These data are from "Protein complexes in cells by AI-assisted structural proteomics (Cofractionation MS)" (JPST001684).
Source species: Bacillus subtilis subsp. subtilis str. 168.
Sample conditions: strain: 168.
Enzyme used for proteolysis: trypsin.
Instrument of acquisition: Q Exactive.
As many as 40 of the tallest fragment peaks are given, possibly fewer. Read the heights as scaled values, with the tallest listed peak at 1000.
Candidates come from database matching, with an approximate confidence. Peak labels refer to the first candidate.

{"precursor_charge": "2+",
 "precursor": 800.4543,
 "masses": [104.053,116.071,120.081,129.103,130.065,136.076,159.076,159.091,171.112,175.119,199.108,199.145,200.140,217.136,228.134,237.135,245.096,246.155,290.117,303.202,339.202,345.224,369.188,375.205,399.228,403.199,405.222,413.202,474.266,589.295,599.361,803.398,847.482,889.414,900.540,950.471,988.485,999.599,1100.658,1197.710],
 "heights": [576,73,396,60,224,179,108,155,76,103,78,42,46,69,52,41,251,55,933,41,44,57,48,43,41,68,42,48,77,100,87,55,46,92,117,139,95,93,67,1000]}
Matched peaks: none
Sequences that fit: unassigned